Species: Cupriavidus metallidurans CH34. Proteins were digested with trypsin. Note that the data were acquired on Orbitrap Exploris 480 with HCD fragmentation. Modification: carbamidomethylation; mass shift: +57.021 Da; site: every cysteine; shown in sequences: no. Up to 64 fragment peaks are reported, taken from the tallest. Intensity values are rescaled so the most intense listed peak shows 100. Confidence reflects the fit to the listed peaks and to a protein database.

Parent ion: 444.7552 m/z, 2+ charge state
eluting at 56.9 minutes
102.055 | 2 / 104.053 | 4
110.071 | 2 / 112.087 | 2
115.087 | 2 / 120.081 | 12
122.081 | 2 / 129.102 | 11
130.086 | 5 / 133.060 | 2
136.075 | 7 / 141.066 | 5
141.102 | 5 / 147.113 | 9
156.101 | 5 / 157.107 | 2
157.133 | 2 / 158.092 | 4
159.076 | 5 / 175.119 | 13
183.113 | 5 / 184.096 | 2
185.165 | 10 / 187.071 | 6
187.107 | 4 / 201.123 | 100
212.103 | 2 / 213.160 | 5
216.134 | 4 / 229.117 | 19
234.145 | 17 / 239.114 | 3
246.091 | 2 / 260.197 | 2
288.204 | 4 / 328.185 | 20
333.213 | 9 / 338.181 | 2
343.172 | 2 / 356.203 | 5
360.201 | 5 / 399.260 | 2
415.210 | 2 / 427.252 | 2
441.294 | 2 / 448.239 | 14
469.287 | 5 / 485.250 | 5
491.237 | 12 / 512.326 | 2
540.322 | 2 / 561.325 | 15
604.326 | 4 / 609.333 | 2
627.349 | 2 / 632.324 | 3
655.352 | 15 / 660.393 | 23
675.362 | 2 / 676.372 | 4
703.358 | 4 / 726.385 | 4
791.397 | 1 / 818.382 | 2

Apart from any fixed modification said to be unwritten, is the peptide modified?
None to report.

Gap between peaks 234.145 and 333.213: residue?
Peak-to-peak difference 99.068; matches valine (V), residue mass 99.068.

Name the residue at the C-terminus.
K, lysine.

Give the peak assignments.
m/z 147.11: y(1)
m/z 234.15: y(2)
m/z 333.21: y(3)
m/z 448.24: y(4)
m/z 561.33: y(5)
m/z 660.39: y(6)
m/z 229.12: b(2)
m/z 328.19: b(3)
m/z 129.10: y(1)-18
m/z 130.09: y(1)-17
m/z 216.13: y(2)-18
m/z 201.12: a(2)
m/z 185.17: internal IV-28
m/z 187.11: internal VS
m/z 213.16: internal IV
m/z 427.25: internal VIDV

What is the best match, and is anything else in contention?
DIVIDVSK
Estimated confidence: very strong
Likely interfering peptide: RQALADALMNAR (3+, m/z 443.91): y(1) 175.12, b(3) 356.20, y(3) 360.20, b(4) 469.29, y(4) 491.24, b(5) 540.32, y(5) 604.33, b(6) 655.35, y(6) 675.36, b(7) 726.39